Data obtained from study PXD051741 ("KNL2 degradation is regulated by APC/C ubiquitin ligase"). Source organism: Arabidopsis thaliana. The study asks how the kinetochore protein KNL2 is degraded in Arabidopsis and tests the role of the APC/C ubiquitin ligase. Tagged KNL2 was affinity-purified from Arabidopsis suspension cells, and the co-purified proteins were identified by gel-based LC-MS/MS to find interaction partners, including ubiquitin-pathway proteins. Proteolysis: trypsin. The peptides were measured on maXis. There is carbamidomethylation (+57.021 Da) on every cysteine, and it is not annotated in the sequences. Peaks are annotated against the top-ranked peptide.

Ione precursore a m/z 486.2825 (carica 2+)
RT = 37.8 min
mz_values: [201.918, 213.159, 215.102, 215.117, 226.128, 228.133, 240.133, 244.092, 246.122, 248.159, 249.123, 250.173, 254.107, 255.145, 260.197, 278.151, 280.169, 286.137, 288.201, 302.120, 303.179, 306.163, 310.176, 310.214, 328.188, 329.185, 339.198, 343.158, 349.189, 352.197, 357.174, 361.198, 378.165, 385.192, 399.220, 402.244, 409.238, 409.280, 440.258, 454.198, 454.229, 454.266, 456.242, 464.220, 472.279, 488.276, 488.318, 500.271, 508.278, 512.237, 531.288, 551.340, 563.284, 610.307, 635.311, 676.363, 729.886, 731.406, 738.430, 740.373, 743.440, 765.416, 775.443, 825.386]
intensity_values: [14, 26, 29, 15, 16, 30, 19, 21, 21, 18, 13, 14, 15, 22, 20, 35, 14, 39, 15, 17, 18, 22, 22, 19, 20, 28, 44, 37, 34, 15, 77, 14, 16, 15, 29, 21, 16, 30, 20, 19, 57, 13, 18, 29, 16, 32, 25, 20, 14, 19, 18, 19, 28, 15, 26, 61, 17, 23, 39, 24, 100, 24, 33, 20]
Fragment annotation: 278.151 = y(2) | 349.189 = y(3) | 464.220 = y(4) | 563.284 = y(5) | 676.363 = y(6) | 775.443 = y(7) | 409.280 = b(4)
Match: VPVLVDAMK (near certain)
Modified residues: none
Chemical formula: C44H78N10O12S
Calculated monoisotopic mass: 970.5521 Da
Precursor mass error: -1.7 ppm